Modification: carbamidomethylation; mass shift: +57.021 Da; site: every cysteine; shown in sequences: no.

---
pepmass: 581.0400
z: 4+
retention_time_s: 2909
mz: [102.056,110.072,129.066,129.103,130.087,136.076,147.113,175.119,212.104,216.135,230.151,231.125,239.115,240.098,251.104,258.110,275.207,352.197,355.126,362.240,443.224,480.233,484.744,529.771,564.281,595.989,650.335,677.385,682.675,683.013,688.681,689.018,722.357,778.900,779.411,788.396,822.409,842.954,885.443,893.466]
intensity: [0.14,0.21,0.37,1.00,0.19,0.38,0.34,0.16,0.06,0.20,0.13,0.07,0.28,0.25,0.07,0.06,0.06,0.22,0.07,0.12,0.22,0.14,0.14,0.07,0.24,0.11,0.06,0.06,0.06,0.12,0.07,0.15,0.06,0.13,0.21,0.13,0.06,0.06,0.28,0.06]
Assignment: EQDYTKLEEKHNEESVSKK
Certainty: 0.99
Chemical formula: C98H157N27O38 | Theoretical neutral mass: 2320.1183 Da | Explained intensity: 52% | Backbone bonds with an ion: 10 of 18 | Stretches of unproven order: E1-Q2, E8-E13, E14-V16
Fragment matches: 102.056 a1; 110.072 immonium H; 129.103 y1-H2O; 130.087 y1-NH3; 136.076 immonium Y; 147.113 y1; 240.098 b2-H2O; 258.110 b2; 275.207 y2; 355.126 b3-H2O; 362.240 y3; 595.989 y15³⁺; 650.335 y16³⁺; 677.385 y6; 688.681 y17³⁺; 689.018 y17³⁺ iso1; 722.357 y12²⁺; 778.900 y13²⁺; 842.954 y14²⁺; 893.466 y15²⁺

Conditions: This one is from Homo sapiens. Sample details: material: cell line; strain: OVCA433. The enzyme used for digestion was trypsin. Precursor fragmentation: HCD.